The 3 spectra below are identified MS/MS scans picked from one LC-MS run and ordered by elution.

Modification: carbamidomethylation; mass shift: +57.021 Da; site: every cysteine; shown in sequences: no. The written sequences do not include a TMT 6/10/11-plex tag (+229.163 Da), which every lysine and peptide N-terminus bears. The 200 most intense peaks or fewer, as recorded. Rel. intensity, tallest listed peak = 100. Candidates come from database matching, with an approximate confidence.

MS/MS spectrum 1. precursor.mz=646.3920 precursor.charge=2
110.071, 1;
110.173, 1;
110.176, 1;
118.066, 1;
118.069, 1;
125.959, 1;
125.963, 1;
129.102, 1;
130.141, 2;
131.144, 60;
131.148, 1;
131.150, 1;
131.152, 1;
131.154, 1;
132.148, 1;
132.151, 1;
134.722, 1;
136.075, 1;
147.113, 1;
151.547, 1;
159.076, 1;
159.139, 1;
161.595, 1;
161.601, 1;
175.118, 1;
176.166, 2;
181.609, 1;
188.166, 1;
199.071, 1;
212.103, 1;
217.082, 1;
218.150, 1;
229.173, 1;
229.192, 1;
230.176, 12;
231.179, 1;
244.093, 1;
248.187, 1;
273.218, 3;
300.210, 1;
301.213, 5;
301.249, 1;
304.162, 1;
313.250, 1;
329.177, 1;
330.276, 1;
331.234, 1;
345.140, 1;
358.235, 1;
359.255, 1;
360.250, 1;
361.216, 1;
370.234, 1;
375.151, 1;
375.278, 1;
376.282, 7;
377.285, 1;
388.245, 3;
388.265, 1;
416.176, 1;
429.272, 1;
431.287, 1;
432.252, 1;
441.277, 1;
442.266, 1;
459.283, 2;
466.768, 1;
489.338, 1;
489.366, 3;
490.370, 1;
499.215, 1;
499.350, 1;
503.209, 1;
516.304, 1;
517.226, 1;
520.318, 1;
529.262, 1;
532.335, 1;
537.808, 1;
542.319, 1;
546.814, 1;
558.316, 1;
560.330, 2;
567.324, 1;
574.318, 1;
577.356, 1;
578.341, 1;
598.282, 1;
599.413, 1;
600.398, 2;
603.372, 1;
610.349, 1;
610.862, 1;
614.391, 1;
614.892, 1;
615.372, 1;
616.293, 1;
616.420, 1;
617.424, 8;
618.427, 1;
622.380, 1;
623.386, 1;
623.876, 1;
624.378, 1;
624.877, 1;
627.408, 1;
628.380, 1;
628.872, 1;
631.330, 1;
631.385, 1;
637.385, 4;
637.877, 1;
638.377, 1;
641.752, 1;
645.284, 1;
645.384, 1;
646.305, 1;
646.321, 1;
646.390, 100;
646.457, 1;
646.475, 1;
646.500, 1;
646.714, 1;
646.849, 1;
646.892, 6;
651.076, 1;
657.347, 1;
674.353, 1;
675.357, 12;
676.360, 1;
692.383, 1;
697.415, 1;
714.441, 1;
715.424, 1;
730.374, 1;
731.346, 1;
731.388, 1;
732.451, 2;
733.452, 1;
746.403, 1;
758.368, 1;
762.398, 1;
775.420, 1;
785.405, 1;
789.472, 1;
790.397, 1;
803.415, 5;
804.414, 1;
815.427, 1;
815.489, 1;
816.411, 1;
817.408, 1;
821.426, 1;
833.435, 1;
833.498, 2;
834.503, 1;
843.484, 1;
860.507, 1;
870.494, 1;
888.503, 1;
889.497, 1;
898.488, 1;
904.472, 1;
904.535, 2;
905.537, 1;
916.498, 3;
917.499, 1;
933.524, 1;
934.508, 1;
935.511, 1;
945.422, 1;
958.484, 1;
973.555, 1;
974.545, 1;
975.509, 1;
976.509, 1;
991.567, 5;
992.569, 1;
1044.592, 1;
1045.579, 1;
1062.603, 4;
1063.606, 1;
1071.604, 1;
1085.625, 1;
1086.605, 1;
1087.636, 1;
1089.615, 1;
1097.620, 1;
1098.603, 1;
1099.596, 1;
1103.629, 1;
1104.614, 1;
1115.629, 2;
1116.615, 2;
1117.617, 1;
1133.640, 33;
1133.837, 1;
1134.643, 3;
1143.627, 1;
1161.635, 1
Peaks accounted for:
m/z 376.282: y1 +K
m/z 489.366: y2 +L
m/z 617.424: y3 +Q
m/z 732.451: y4 +D
m/z 833.498: y5 +T
m/z 904.535: y6 +A
m/z 991.567: y7 +S
m/z 301.213: b1 +A
m/z 388.245: b2 +S
m/z 459.283: b3 +A
m/z 560.330: b4 +T
m/z 675.357: b5 +D
m/z 803.415: b6 +Q
m/z 916.498: b7 +L
m/z 359.255: y1-NH3
m/z 599.413: y3-H2O
m/z 600.398: y3-NH3
m/z 714.441: y4-H2O
m/z 715.424: y4-NH3
m/z 815.489: y5-H2O
m/z 973.555: y7-H2O
m/z 974.545: y7-NH3
m/z 370.234: b2-H2O
m/z 441.277: b3-H2O
m/z 542.319: b4-H2O
m/z 657.347: b5-H2O
m/z 785.405: b6-H2O
m/z 898.488: b7-H2O
m/z 273.218: a1
m/z 360.250: a2
m/z 431.287: a3
m/z 532.335: a4
m/z 775.420: a6
m/z 888.503: a7
m/z 637.385: parent-H2O++
m/z 637.877: parent-NH3++
m/z 646.390: parent++
m/z 159.076: int(SA)
m/z 199.071: int(TD-H2O)
m/z 217.082: int(TD)
m/z 244.093: int(DQ)
m/z 375.151: int(SATD)
m/z 130.141: tag reporter
m/z 131.144: tag reporter
m/z 131.148: tag reporter
m/z 131.150: tag reporter
m/z 131.152: tag reporter
m/z 377.285: y1 isotope
m/z 490.370: y2 isotope
m/z 618.427: y3 isotope
m/z 638.377: parent-NH3++ isotope
m/z 676.360: b5 isotope
m/z 733.452: y4 isotope
m/z 804.414: b6 isotope
m/z 834.503: y5 isotope
m/z 905.537: y6 isotope
m/z 917.499: b7 isotope
m/z 992.569: y7 isotope
Likeliest peptide: ASATDQLK (very strong)
Cleavages seen: 7 of 7 | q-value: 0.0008 | Precursor neutral mass: 1290.769 Da

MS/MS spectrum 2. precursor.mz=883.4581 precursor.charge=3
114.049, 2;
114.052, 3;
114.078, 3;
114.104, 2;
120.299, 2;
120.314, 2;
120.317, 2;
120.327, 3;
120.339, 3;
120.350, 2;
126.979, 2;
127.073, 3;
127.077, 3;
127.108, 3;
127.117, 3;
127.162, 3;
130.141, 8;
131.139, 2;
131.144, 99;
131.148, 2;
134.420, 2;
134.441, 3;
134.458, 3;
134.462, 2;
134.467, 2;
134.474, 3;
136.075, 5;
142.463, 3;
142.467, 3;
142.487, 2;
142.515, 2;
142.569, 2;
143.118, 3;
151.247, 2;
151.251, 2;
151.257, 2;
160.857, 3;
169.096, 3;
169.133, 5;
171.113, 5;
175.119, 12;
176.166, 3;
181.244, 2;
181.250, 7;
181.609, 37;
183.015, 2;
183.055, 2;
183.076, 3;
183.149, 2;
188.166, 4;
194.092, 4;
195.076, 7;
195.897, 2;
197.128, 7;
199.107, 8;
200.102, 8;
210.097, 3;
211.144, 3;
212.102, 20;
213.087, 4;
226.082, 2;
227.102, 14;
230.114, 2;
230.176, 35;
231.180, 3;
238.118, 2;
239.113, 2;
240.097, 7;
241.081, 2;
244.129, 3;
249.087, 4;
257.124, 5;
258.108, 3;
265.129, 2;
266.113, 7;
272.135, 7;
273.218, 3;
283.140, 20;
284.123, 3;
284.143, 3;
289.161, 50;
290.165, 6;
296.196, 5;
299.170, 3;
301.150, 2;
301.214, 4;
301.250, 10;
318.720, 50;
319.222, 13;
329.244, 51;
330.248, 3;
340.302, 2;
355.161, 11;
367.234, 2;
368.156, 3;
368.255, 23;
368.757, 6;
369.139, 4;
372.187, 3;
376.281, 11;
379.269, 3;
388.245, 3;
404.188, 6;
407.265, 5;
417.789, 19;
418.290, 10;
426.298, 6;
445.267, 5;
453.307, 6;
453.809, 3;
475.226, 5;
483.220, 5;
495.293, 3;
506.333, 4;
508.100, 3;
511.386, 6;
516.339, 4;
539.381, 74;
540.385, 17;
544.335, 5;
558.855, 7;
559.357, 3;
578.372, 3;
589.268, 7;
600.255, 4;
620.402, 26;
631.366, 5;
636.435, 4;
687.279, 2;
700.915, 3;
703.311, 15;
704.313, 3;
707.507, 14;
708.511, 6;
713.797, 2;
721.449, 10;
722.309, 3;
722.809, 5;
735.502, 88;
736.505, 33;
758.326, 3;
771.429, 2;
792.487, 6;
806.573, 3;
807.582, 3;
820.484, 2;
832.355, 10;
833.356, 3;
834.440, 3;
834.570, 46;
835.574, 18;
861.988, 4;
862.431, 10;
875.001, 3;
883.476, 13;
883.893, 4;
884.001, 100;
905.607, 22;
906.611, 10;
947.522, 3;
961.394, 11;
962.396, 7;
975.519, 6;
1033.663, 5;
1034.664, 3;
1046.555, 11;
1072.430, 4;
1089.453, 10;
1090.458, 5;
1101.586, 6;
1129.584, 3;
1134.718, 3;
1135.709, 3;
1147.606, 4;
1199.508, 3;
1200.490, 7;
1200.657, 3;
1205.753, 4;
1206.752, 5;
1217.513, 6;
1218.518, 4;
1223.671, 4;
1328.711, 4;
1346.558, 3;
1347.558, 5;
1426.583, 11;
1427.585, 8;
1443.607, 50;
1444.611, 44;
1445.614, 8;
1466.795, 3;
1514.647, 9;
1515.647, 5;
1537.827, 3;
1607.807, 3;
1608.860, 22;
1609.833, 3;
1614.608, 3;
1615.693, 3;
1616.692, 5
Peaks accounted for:
m/z 175.119: y1 +R
m/z 289.161: y2 +N
m/z 404.188: y3 +D
m/z 475.226: y4 +A
m/z 238.118: y4++
m/z 589.268: y5 +N
m/z 703.311: y6 +N
m/z 832.355: y7 +E
m/z 961.394: y8 +E
m/z 1089.453: y9 +Q
m/z 1217.513: y10 +Q
m/z 1346.558: y11 +E
m/z 1443.607: y12 +P
m/z 722.309: y12++
m/z 1514.647: y13 +A
m/z 1615.693: y14 +T
m/z 329.244: b1 +V
m/z 426.298: b2 +P
m/z 539.381: b3 +L
m/z 636.435: b4 +P
m/z 735.502: b5 +V
m/z 834.570: b6 +V
m/z 905.607: b7 +A
m/z 1033.663: b8 +Q
m/z 1134.718: b9 +T
m/z 1205.753: b10 +A
m/z 272.135: y2-NH3
m/z 1072.430: y9-NH3
m/z 1199.508: y10-H2O
m/z 1200.490: y10-NH3
m/z 600.255: y10-H2O++
m/z 1426.583: y12-NH3
m/z 713.797: y12-NH3++
m/z 511.386: a3
m/z 707.507: a5
m/z 806.573: a6
m/z 143.118: int(VA-CO)
m/z 169.096: int(AP)
m/z 169.133: int(PV-CO)
m/z 171.113: int(VA)
m/z 183.149: int(PL-CO)
m/z 197.128: int(PV)
m/z 199.107: int(PE-CO)
m/z 200.102: int(AQ)
m/z 211.144: int(PL)
m/z 212.102: int(QT-H2O)
m/z 227.102: int(PE)
m/z 230.114: int(QT)
m/z 240.097: int(EQ-H2O)
m/z 257.124: int(QQ)
m/z 258.108: int(EQ)
m/z 283.140: int(AQT-H2O)
m/z 296.196: int(PVV)
m/z 299.170: int(VAQ)
m/z 301.150: int(AQT)
m/z 355.161: int(PEQ)
m/z 367.234: int(PVVA)
m/z 372.187: int(AQTA)
m/z 407.265: int(PLPV)
m/z 483.220: int(PEQQ)
m/z 495.293: int(PVVAQ)
m/z 506.333: int(PLPVV)
m/z 130.141: tag reporter
m/z 131.139: tag reporter
m/z 131.144: tag reporter
m/z 131.148: tag reporter
m/z 284.143: int(AQT-H2O) isotope
m/z 290.165: y2 isotope
m/z 330.248: b1 isotope
m/z 540.385: b3 isotope
m/z 704.313: y6 isotope
m/z 708.511: a5 isotope
m/z 736.505: b5 isotope
m/z 807.582: a6 isotope
m/z 833.356: y7 isotope
m/z 835.574: b6 isotope
m/z 906.611: b7 isotope
m/z 962.396: y8 isotope
m/z 1034.664: b8 isotope
m/z 1090.458: y9 isotope
m/z 1206.752: b10 isotope
m/z 1218.518: y10 isotope
m/z 1347.558: y11 isotope
m/z 1427.585: y12-NH3 isotope
m/z 1444.611: y12 isotope
m/z 1445.614: y12 2nd isotope
m/z 1515.647: y13 isotope
m/z 1616.692: y14 isotope
Likeliest peptide: VPLPVVAQTAPEQQEENNADNR (very strong)
Cleavages seen: 21 of 21 | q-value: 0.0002 | Precursor neutral mass: 2647.352 Da

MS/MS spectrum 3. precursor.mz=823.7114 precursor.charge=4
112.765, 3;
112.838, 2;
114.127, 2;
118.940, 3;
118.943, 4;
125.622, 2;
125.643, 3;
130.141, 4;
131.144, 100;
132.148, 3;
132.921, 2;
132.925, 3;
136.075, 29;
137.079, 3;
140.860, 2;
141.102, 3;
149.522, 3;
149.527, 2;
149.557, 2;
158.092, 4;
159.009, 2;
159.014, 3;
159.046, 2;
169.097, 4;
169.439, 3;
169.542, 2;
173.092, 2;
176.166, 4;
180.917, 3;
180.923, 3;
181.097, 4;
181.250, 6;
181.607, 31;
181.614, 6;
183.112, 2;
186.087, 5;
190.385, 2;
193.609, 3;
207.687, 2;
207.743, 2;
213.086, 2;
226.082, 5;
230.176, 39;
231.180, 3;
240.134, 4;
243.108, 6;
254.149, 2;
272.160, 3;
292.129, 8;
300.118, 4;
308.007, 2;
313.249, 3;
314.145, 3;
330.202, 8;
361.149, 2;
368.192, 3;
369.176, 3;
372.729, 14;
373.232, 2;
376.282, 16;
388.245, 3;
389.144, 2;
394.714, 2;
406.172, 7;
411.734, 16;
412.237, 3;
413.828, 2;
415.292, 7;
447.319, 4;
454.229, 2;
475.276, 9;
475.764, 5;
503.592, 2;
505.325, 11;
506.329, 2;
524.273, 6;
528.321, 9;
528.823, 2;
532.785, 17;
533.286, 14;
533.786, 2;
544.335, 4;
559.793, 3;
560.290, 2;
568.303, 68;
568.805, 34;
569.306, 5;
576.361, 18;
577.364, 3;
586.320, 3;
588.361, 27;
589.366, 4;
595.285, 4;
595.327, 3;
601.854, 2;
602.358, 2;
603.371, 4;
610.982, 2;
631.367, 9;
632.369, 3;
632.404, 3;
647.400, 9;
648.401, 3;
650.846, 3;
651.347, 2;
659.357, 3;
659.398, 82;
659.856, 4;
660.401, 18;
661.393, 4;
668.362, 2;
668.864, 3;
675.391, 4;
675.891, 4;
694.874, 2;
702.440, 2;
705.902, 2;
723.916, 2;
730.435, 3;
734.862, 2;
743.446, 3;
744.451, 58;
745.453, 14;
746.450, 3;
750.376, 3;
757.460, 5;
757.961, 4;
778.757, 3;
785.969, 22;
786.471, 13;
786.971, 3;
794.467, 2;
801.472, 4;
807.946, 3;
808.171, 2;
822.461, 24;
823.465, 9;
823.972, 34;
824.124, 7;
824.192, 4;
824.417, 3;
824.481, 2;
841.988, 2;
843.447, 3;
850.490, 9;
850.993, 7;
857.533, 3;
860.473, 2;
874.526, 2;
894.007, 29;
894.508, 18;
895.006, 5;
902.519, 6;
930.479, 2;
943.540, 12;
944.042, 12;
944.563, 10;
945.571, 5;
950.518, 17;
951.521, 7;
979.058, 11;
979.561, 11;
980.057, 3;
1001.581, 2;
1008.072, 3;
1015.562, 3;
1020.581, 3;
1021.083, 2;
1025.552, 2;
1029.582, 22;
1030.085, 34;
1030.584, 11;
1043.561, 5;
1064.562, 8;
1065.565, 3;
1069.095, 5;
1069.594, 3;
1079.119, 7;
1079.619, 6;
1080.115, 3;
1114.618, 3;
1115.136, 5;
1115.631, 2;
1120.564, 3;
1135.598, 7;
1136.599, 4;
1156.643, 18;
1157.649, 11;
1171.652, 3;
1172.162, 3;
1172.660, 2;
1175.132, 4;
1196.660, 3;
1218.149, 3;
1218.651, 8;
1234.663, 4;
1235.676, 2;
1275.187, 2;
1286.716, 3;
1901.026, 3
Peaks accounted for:
m/z 376.282: y1 +K
m/z 505.325: y2 +E
m/z 576.361: y3 +A
m/z 647.400: y4 +A
m/z 744.451: y5 +P
m/z 372.729: y5++
m/z 857.533: y6 +I
m/z 944.563: y7 +S
m/z 1156.643: y9 +PD
m/z 757.460: y10++ +K
m/z 785.969: y11++ +G
m/z 850.490: y12++ +E
m/z 894.007: y13++ +S
m/z 943.540: y14++ +V
m/z 979.058: y15++ +A
m/z 1029.582: y16++ +T
m/z 1079.119: y17++ +V
m/z 1171.652: y19++ +NA
m/z 388.245: b2 +SA
m/z 475.276: b3 +S
m/z 588.361: b4 +L
m/z 659.398: b5 +A
m/z 950.518: b7 +YQ
m/z 1064.562: b8 +N
m/z 1135.598: b9 +A
m/z 1234.663: b10 +V
m/z 1218.149: b20++
m/z 841.988: y12-NH3++
m/z 1020.581: y16-H2O++
m/z 141.102: int(PA-CO)
m/z 158.092: int(NA-CO)
m/z 169.097: int(PA)
m/z 173.092: int(TA)
m/z 186.087: int(NA)
m/z 213.086: int(PD)
m/z 240.134: int(PAA)
m/z 243.108: int(QN)
m/z 254.149: int(ASL-H2O)
m/z 272.160: int(ASL)
m/z 292.129: int(YQ)
m/z 300.118: int(PDS)
m/z 314.145: int(QNA)
m/z 369.176: int(PAAE)
m/z 406.172: int(YQN)
m/z 415.292: int(GK)
m/z 544.335: int(EGK)
m/z 631.367: int(SEGK)
m/z 136.075: imm Y
m/z 130.141: tag reporter
m/z 131.144: tag reporter
m/z 132.148: tag reporter isotope
m/z 137.079: imm Y isotope
m/z 373.232: y5++ isotope
m/z 506.329: y2 isotope
m/z 577.364: y3 isotope
m/z 589.366: b4 isotope
m/z 632.369: int(SEGK) isotope
m/z 648.401: y4 isotope
m/z 660.401: b5 isotope
m/z 745.453: y5 isotope
m/z 746.450: y5 2nd isotope
m/z 757.961: y10++ isotope
m/z 786.471: y11++ isotope
m/z 786.971: y11++ 2nd isotope
m/z 850.993: y12++ isotope
m/z 894.508: y13++ isotope
m/z 895.006: y13++ 2nd isotope
m/z 944.042: y14++ isotope
m/z 945.571: y7 isotope
m/z 951.521: b7 isotope
m/z 979.561: y15++ isotope
m/z 980.057: y15++ 2nd isotope
m/z 1021.083: y16-H2O++ isotope
m/z 1030.085: y16++ isotope
m/z 1030.584: y16++ 2nd isotope
m/z 1065.565: b8 isotope
m/z 1079.619: y17++ isotope
m/z 1080.115: y17++ 2nd isotope
m/z 1136.599: b9 isotope
m/z 1157.649: y9 isotope
m/z 1172.162: y19++ isotope
m/z 1172.660: y19++ 2nd isotope
m/z 1235.676: b10 isotope
Likeliest peptide: SASLAYQNAVTAVSEGKPDSIPAAEK (very strong)
Cleavages seen: 22 of 25 | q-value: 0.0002 | Precursor neutral mass: 3290.816 Da

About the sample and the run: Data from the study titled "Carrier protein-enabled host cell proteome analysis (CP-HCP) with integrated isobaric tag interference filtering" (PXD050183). The sample derives from Escherichia coli. The protease used was trypsin. Tandem mass spectra were obtained on Orbitrap Fusion by means of HCD fragmentation.